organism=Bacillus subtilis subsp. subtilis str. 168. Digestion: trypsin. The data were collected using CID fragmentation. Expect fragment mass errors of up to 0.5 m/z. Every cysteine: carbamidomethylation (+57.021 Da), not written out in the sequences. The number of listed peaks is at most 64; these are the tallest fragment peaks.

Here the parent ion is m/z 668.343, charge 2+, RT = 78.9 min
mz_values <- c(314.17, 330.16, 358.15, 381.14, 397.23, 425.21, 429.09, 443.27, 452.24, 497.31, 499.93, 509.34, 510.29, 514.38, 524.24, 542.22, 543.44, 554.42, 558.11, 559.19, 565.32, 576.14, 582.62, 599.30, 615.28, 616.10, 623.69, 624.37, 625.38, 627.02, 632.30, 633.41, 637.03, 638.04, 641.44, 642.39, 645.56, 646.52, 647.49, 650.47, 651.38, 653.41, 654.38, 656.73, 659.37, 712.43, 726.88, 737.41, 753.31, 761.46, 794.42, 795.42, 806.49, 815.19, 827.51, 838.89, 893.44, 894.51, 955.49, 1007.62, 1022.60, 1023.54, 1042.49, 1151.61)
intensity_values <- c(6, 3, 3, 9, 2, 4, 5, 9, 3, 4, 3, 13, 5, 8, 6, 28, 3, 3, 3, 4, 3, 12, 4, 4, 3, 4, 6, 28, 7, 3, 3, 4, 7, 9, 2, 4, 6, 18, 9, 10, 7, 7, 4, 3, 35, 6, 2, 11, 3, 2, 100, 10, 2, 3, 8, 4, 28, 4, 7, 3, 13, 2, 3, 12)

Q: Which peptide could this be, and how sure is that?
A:
1. LAEEVGLDGASFK (prob. 99%)

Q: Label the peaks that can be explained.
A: [(314.17, "b3"), (381.14, "y3"), (425.21, "b4-H2O"), (443.27, "b4"), (452.24, "y4"), (509.34, "y5"), (510.29, "y5 M+1"), (514.38, "a5"), (524.24, "b5-H2O"), (542.22, "b5"), (599.30, "b6"), (624.37, "y6"), (625.38, "y6 M+1"), (659.37, "precursor-H2O++"), (712.43, "b7"), (737.41, "y7"), (794.42, "y8"), (795.42, "y8 M+1"), (827.51, "b8"), (893.44, "y9"), (894.51, "y9 M+1"), (955.49, "b10"), (1022.60, "y10"), (1023.54, "y10 M+1"), (1042.49, "b11"), (1151.61, "y11")]

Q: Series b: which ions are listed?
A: b3, b4, b5, b6, b7, b8, b10 and b11.

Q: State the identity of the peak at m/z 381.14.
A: Ion: y3. m/z: 381.14. Corresponds to the last 3 residues (SFK), charge 1+.